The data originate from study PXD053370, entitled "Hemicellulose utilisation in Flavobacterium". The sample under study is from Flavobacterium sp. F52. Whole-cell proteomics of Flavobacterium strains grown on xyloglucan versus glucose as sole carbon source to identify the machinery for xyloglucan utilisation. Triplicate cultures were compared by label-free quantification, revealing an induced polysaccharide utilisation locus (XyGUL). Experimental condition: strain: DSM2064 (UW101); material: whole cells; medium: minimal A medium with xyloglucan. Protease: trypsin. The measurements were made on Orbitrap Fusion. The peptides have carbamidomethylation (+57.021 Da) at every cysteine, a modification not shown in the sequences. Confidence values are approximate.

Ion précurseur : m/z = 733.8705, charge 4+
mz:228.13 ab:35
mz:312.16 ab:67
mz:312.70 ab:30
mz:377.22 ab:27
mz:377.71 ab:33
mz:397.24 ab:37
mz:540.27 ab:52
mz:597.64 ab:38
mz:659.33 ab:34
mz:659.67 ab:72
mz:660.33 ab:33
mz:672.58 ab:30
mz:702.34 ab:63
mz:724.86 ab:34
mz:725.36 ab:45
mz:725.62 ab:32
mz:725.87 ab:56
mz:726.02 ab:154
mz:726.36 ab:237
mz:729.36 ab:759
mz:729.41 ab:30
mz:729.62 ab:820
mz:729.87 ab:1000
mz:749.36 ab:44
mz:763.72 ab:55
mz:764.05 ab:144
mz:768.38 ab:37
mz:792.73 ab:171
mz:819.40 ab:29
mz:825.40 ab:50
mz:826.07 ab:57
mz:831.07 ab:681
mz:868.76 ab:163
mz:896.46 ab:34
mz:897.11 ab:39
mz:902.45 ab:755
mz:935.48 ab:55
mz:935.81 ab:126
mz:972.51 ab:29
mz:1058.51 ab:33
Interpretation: QVTIDSLAEADRVFSMLMGDEVPPRR
Match probability: 90%
Close rivals: none
Mods: none; Error: -1.8 ppm; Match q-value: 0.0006
Marked peaks:
228.13  b2
312.16  b3-NH3
312.70  y5^2+
377.22  y6^2+
540.27  b5-NH3
659.33  y17^3+
659.67  y17^3+ M+1
702.34  y18^3+
726.02  y19^3+
726.36  y19^3+ M+1
729.36  prec-H2O^4+
729.62  prec-NH3^4+
729.87  prec-NH3^4+ M+1
763.72  y20^3+
764.05  y20^3+ M+1
792.73  y21^3+
831.07  y22^3+
868.76  y23^3+
902.45  y24^3+
935.48  y25^3+
935.81  y25^3+ M+1